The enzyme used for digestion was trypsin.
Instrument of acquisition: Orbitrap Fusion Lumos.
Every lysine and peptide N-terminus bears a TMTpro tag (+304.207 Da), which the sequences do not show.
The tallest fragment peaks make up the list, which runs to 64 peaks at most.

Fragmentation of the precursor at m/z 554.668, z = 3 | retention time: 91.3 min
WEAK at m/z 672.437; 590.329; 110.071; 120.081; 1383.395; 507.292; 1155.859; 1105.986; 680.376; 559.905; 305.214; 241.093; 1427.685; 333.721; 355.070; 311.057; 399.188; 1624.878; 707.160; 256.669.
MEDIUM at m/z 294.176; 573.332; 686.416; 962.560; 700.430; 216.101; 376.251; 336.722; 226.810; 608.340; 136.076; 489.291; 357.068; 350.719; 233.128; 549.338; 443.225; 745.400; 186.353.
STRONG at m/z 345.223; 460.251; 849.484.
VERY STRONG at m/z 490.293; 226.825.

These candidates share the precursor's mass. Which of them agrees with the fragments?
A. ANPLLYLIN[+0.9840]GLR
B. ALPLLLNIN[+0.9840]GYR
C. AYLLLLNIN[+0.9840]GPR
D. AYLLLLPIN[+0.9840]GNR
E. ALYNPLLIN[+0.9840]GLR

Best fit: A
Count the b and y ions that match: 9 for A, 1 for B, 1 for C, 1 for D and 5 for E.

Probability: 99%
Fragment assignments: immonium Y (136.076) | cleaved tag (305.214) | y3 (345.223) | b1 (376.251) | y4-NH3 (443.225) | y4 (460.251) | b2 (490.293) | y5 (573.332) | a4 (672.437) | y6 (686.416) | b4 (700.430) | y7 (849.484) | y8 (962.560)